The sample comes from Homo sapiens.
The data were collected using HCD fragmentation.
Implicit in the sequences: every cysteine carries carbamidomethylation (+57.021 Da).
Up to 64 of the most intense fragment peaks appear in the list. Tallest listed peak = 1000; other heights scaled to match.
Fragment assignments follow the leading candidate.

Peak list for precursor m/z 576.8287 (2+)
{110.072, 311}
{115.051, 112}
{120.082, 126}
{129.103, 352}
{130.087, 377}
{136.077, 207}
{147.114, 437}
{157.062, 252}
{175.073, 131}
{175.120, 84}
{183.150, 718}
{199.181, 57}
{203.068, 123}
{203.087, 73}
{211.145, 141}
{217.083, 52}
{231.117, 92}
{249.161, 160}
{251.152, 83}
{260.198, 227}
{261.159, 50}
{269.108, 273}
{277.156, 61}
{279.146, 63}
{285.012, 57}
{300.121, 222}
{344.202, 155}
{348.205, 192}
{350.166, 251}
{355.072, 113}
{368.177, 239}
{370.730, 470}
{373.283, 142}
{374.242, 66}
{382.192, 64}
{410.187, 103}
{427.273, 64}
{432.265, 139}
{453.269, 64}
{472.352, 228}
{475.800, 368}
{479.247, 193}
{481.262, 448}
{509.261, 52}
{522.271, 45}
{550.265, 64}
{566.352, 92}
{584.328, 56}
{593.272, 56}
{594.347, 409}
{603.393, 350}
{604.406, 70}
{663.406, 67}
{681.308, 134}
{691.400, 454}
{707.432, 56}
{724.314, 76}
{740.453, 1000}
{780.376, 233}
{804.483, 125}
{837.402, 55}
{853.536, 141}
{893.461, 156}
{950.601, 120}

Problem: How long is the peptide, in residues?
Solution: A total of 10 residues.

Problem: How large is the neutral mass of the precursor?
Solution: By the relation M = (m/z − 1.00728) × 2, M is 1151.643 Da.

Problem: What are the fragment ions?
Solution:
147.114  y1
260.198  y2
373.283  y3
472.352  y4
603.393  y5
740.453  y6
370.730  y6++
853.536  y7
427.273  y7++
475.800  y8++
203.068  b2
300.121  b3
550.265  b5
681.308  b6
780.376  b7
893.461  b8
129.103  y1-H2O
130.087  y1-NH3
175.073  a2
522.271  a5
183.150  internal PI-CO
211.145  internal PI
231.117  internal MV
251.152  internal IH
269.108  internal HM
344.202  internal MVL
348.205  internal PIH
368.177  internal HMV
382.192  internal IHM
479.247  internal PIHM
481.262  internal IHMV
691.400  internal PIHMVL
110.072  imm H

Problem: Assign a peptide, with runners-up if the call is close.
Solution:
1) SDPIHMVLIK: 99%

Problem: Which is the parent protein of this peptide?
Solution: Centrosomal protein of 76 kDa (CEP76, Q8TAP6), residues 189 to 198.